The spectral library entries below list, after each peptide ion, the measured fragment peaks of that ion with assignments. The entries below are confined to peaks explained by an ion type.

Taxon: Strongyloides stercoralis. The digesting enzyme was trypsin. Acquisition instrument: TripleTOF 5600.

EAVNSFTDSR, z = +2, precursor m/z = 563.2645
m/z 173.09 (17) <a2>
m/z 175.12 (7) <y1>
m/z 201.09 (35) <b2>
m/z 262.15 (79) <y2>
m/z 282.15 (15) <b3-H2O>
m/z 300.16 (12) <b3>
m/z 377.17 (13) <y3>
m/z 396.19 (8) <b4-H2O>
m/z 404.69 (7) <y7-H2O 2+>
m/z 414.20 (6) <b4>
m/z 478.23 (46) <y4>
m/z 483.22 (17) <b5-H2O>
m/z 554.75 (6) <precursor-NH3 2+>
m/z 625.28 (38) <y5>
m/z 712.33 (100) <y6>
m/z 808.36 (8) <y7-H2O>
m/z 809.35 (38) <y7-NH3>
m/z 826.37 (89) <y7>
m/z 925.44 (39) <y8>
Reliability: 0.99

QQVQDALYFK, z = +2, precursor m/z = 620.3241
m/z 147.11 (38) <y1>
m/z 239.12 (32) <b2-H2O>
m/z 240.10 (92) <b2-NH3>
m/z 257.12 (32) <b2>
m/z 294.18 (49) <y2>
m/z 300.16 (30) <DAL internal>
m/z 570.33 (35) <y4>
m/z 582.26 (56) <b5-NH3>
m/z 611.81 (48) <precursor-NH3 2+>
m/z 641.36 (46) <y5>
m/z 652.30 (59) <b6-H2O>
m/z 756.39 (73) <y6>
m/z 884.46 (60) <y7>
m/z 928.46 (58) <b8-H2O>
m/z 983.51 (100) <y8>
Reliability: 0.99

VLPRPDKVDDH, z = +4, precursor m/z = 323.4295
m/z 110.07 (13) <H immonium>
m/z 156.08 (23) <y1>
m/z 185.16 (22) <a2>
m/z 253.09 (14) <y2-H2O>
m/z 254.16 (24) <PR internal>
m/z 271.10 (19) <y2>
m/z 307.15 (7) <y5 2+>
m/z 341.19 (7) <PDK internal>
m/z 368.12 (7) <y3-H2O>
m/z 386.14 (24) <y3>
m/z 466.25 (29) <PRPD internal>
m/z 485.20 (34) <y4>
m/z 497.29 (7) <RPDK internal>
m/z 594.34 (7) <PRPDK internal>
m/z 825.38 (8) <y7>
m/z 1060.52 (14) <y9-H2O>
m/z 1078.53 (100) <y9>
m/z 1191.62 (19) <y10>
Reliability: 0.99